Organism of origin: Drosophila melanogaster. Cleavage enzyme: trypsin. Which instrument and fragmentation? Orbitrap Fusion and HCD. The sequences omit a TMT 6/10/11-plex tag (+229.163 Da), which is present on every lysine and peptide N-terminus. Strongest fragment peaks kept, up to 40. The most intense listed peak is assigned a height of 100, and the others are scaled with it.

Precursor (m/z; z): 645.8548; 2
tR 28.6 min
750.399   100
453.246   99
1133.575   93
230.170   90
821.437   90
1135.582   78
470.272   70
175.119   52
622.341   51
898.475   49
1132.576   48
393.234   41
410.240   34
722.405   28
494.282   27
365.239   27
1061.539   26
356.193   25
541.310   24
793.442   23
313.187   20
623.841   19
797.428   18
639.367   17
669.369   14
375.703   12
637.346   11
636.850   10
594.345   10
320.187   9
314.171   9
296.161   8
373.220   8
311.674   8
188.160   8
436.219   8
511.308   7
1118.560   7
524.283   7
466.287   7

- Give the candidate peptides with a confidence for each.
  YTQQAPPTR
Chance of being right: 99%

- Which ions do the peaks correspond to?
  {"y1": 175.119, "cleaved tag": 230.170, "int. PPT": 296.161, "y3-17": 356.193, "a1": 365.239, "y3": 373.220, "b1": 393.234, "y4-17": 453.246, "a2": 466.287, "y4": 470.272, "b2": 494.282, "y5-17": 524.283, "y5": 541.310, "a3": 594.345, "b3": 622.341, "precursor-18^2": 636.850, "precursor-17^2": 637.346, "y6": 669.369, "a4": 722.405, "b4": 750.399, "a5": 793.442, "y7": 797.428, "b5": 821.437, "y8": 898.475}

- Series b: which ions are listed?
  b1, b2, b3, b4 and b5.

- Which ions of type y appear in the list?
  y1, y3, y4, y5, y6, y7 and y8.